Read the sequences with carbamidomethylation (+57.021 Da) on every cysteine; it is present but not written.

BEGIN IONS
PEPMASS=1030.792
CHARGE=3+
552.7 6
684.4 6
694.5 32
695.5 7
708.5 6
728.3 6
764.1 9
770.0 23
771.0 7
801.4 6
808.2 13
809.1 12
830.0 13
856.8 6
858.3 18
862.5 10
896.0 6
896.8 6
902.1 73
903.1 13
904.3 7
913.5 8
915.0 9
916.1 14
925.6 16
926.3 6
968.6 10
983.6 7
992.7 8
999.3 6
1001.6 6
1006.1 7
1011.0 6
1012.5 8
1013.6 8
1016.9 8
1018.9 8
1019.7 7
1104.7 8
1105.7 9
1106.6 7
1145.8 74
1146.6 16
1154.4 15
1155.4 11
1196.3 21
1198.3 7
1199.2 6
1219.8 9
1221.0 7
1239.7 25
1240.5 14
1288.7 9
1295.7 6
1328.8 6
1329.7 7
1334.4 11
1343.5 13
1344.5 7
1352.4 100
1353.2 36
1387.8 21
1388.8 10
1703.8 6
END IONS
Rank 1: GSGDAPQSTPEQMQSSDPADGGLELSTGDKK
Certainty: 90%
PTMs: none
Monoisotopic mass: 3089.3731 Da
Explained intensity: 48%
Bond coverage: 8 of 30
Neutral mass: 3089.354 Da
Order not fixed by the main ion series: G1-D4, P6-Q7, P10-Q12, M13-D17, P18-D20, G21-K31
Identified fragments:
ion	m/z
y11²⁺	552.7
y14²⁺	694.5
y22³⁺	764.1
b9	801.4
y17-H2O²⁺	830.0
y26³⁺	902.1
y27³⁺	925.6
y19²⁺	968.6
y11	1104.7
y22²⁺	1145.8
y23²⁺	1196.3
y12 or b25-H2O²⁺	1219.8
y24²⁺	1239.7
y26²⁺	1352.4
y14 or y27²⁺	1387.8
b17	1703.8

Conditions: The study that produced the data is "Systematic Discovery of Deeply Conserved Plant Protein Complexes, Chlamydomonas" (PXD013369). The sample was prepared from Chlamydomonas reinhardtii. Conditions of this sample: run type: fraction series; strain: UTEX 2337 (cell wall-less); material: whole cells; extract: nuclear extract (CelLytic PN kit); method: size exclusion fractionation (BioSep-SEC-s4000), Orbitrap Fusion; fraction: 34. The protease used was trypsin. MS2 resolution: low (0.5 m/z tolerance).